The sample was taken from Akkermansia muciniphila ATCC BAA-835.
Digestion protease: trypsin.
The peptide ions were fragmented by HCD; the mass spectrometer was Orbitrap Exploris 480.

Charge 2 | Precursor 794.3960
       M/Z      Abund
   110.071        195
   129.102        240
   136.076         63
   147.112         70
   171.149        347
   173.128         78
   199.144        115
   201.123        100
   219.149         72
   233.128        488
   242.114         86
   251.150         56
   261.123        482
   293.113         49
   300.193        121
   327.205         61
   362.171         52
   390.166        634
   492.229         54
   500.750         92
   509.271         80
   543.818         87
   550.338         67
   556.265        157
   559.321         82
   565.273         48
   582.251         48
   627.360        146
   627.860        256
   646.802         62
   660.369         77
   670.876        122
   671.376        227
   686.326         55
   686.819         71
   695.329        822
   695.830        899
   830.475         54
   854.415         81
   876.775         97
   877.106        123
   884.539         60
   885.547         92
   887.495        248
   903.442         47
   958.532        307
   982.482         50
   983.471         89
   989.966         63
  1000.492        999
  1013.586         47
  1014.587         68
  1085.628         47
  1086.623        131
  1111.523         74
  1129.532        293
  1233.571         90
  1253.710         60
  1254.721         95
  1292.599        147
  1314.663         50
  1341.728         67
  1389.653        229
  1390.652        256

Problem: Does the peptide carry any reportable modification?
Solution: No.

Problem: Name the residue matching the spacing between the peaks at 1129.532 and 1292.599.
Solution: gap=163.067; residue=tyrosine (Y); residue mass=163.063

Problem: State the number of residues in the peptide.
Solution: 13 amino acid residues.

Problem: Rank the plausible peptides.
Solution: VVPYEPCYKNTFK
Certainty: 0.99

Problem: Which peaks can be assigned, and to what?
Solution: 129.10 [y1-H2O], 136.08 [immonium Y], 147.11 [y1], 171.15 [a2], 199.14 [b2], 390.17 [int PYE], 492.23 [int PCYK], 500.75 [y8 2+], 509.27 [y4], 556.27 [y9-H2O 2+], 565.27 [y9 2+], 646.80 [y10 2+], 686.33 [y11-H2O 2+], 686.82 [y11-NH3 2+], 695.33 [y11 2+], 695.83 [y11 2+ isotope], 903.44 [y7], 982.48 [y8-H2O], 983.47 [y8-NH3], 1000.49 [y8], 1111.52 [y9-H2O], 1129.53 [y9], 1292.60 [y10], 1389.65 [y11], 1390.65 [y11 isotope]

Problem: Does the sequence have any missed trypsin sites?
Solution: 1, namely after K9.

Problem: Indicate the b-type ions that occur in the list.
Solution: b2.

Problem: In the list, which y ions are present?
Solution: y1, y4, y7, y8, y9, y10 and y11.

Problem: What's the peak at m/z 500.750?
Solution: The m/z 500.750 peak is y8 2+, meaning the last 8 residues (PCYKNTFK), charge 2+.